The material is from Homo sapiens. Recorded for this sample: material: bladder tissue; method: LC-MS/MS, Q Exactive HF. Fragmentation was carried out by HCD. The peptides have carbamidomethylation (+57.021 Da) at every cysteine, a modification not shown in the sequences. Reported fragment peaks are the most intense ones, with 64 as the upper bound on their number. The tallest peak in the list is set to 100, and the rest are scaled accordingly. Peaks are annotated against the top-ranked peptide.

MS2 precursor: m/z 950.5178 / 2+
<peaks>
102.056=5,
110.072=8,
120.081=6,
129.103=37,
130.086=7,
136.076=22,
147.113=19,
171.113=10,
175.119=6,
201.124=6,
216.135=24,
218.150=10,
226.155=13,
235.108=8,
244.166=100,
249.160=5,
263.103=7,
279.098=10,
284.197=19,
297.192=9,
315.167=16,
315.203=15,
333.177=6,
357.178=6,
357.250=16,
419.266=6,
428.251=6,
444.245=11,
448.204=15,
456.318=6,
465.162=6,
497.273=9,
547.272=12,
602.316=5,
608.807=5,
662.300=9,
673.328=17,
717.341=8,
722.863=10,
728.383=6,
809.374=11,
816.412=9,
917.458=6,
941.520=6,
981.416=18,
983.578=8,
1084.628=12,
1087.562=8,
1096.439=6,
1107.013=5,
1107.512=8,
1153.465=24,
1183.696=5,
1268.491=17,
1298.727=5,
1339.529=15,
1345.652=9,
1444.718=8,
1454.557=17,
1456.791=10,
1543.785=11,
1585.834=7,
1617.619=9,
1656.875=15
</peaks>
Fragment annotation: y1+ at 147.113, y2+ at 244.166, y3+ at 357.250, y4+ at 456.318, y9+ at 983.578, y10+ at 1084.628, y11+ at 1183.696, y12+ at 1298.727, y14+ at 1456.791, y15+ at 1585.834, b2+ at 216.135, b3+ at 315.203, b4+ at 444.245, b6+ at 602.316, b7+ at 717.341, b8+ at 816.412, b9+ at 917.458, b11+ at 1087.562, b12++ at 608.807, b13+ at 1345.652, b13++ at 673.328, b14+ at 1444.718, b14++ at 722.863, b15+ at 1543.785, b16+ at 1656.875, y1-H2O+ at 129.103, y1-NH3+ at 130.086, y2-H2O+ at 226.155, b3-H2O+ at 297.192, precursor-H2O++ at 941.520, int(GI) at 171.113, int(VT) at 201.124, imm(E) at 102.056
Hits:
- SKVEGTDVTGIEEVVIPK - near certain
Modifications: none | Theoretical neutral mass: 1899.0201 Da | Error: +0.5 ppm | Bonds covered: 14 of 17 | From protein: Small ribosomal subunit protein mS39 (PTCD3, Q96EY7)